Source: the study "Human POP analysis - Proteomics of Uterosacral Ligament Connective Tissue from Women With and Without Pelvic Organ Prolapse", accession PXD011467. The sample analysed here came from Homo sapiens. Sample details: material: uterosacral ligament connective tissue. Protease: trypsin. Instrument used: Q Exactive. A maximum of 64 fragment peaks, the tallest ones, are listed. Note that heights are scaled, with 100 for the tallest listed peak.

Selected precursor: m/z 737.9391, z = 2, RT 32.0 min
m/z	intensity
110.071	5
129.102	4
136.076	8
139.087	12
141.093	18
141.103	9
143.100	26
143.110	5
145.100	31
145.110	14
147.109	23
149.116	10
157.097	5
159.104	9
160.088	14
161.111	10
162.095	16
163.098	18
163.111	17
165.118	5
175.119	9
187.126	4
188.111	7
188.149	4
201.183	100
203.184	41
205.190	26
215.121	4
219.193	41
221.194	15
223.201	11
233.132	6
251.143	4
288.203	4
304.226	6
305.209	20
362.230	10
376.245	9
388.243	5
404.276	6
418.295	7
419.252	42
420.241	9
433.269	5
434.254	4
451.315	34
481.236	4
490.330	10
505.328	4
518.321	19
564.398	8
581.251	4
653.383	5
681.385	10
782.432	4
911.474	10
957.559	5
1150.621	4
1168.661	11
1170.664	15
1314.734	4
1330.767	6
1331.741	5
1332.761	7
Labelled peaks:
451.315 y1
564.398 y2
957.559 y5
419.252 b1
518.321 b2
681.385 b3
782.432 b4
911.474 b5
490.330 a2
653.383 a3
136.076 Imm-Y
305.209 whole tag
Candidate sequences:
1) (+304.21)-NVYTEIK(+304.21) [0.99]
Mods: an iTRAQ 8-plex tag on the N-terminus and an iTRAQ 8-plex tag on K7
Molecular formula: C53[13C]14H111N15[15N]2O19
Intensity explained: 21%
Cleavages seen: 6 of 6
Measured neutral mass: 1473.864 Da
Residues whose order the peaks leave open: none